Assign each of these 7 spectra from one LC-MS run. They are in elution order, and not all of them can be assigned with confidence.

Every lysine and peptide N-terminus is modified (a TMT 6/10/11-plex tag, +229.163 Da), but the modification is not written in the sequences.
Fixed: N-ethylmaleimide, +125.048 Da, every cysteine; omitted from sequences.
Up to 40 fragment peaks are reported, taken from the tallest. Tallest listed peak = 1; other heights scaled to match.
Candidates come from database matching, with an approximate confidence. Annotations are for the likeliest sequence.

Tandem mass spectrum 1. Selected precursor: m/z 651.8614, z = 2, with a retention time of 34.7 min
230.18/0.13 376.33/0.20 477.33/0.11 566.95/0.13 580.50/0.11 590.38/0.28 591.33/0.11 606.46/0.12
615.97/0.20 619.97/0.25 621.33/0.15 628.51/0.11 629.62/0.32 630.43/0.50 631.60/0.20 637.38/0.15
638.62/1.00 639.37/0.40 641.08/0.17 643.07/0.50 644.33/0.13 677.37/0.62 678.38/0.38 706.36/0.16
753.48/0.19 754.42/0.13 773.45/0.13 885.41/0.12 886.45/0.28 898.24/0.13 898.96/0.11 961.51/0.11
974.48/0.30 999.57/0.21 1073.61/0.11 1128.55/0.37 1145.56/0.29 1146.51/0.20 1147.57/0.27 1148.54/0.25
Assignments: none
Leading candidate: no reliable match

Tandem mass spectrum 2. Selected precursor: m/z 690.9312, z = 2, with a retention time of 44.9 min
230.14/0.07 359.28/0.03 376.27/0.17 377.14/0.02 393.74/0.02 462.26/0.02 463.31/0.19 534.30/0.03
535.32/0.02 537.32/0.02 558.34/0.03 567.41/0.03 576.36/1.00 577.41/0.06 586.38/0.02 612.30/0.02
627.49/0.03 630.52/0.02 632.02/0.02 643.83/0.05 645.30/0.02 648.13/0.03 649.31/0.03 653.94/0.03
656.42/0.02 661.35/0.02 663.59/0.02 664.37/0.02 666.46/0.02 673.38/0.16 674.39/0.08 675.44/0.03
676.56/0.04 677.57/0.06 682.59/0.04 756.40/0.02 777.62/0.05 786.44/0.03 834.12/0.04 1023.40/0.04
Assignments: 359.28 = y1-NH3+, 376.27 = y1+, 463.31 = y2+, 558.34 = y3-H2O+, 576.36 = y3+, 786.44 = y5-H2O+
Leading candidate: FTVEVLSK
Reliability: good
Formula: C59[13C]8H111N11[15N]2O17
Theoretical neutral mass: 1379.8430 Da

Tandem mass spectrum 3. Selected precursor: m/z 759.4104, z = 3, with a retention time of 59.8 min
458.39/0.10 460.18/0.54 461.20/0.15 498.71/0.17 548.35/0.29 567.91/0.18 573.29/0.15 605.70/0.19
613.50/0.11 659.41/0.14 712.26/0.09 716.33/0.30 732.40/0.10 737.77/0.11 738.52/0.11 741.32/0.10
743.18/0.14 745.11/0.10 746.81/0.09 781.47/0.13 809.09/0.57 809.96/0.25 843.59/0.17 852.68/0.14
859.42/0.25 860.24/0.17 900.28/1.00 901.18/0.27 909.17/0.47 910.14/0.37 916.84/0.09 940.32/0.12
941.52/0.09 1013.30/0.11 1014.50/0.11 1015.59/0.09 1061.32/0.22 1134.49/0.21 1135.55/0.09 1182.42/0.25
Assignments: 460.18 = y4+, 461.20 = y4+ M+1, 573.29 = y5+, 613.50 = b5+ or b11-H2O++, 732.40 = a6+, 809.09 = b15++, 843.59 = b16-H2O++, 852.68 = b16++, 859.42 = y8+ or b7+, 900.28 = b17-H2O++, 909.17 = b17++, 916.84 = y18++
Leading candidate: GGTPAFVPSSLSSQASLPTSR
Reliability: good
Formula: C96[13C]4H163N26[15N]O33
Theoretical neutral mass: 2275.2011 Da
Protein: PDZ and LIM domain protein 2 (Pdlim2, Q8R1G6)

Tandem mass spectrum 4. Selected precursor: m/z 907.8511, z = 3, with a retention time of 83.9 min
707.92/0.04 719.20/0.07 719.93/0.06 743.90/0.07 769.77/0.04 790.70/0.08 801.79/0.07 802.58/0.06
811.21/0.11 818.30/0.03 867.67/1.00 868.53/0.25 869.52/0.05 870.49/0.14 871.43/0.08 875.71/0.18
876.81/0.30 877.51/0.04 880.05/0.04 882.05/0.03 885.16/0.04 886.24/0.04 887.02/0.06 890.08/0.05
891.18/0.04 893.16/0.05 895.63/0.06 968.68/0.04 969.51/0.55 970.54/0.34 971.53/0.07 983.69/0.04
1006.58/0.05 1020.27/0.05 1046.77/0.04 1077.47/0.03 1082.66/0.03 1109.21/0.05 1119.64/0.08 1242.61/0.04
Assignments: none
Leading candidate: not identified

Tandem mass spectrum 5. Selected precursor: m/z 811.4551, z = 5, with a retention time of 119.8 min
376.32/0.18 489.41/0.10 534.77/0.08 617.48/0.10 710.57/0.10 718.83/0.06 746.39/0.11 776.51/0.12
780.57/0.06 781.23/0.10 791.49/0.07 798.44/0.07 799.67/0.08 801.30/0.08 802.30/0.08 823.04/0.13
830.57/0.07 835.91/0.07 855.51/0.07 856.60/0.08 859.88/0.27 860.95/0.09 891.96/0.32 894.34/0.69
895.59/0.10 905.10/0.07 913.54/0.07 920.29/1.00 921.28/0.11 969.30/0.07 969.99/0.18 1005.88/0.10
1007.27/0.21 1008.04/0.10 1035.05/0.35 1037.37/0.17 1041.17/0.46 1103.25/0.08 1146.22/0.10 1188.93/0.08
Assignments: none
Leading candidate: unidentified

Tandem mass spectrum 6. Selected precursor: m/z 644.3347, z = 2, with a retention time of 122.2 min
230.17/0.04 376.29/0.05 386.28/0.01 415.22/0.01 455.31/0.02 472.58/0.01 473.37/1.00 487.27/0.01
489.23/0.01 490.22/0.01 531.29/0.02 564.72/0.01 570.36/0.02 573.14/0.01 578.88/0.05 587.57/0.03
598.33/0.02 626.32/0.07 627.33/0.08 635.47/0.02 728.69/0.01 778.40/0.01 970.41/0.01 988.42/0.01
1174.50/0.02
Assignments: none
Leading candidate: none found

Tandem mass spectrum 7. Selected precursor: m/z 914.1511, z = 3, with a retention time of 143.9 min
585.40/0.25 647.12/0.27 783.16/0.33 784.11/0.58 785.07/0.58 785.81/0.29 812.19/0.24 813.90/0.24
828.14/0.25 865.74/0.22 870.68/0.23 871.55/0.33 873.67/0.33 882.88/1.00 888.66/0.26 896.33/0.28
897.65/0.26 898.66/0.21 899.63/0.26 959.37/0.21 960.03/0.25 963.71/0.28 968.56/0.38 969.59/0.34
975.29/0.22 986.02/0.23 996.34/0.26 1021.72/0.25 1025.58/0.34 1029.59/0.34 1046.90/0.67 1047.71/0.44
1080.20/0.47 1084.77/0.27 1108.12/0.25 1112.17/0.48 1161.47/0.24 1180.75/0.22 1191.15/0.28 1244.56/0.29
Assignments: none
Leading candidate: none found

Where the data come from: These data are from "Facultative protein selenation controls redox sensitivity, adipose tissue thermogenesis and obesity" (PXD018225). Species sampled: Mus musculus. The study developed a mass spectrometric method to detect selenium incorporated into proteins in place of sulfur, focusing on thermogenic adipose tissue in mice. It examined facultative selenocysteine incorporation at cysteine sites such as UCP1 C253 and the effect of dietary selenium supplementation. Digestion: trypsin. MS instrument: LTQ Orbitrap Velos | fragmentation: CID. Fragment m/z values are accurate only to about 0.5.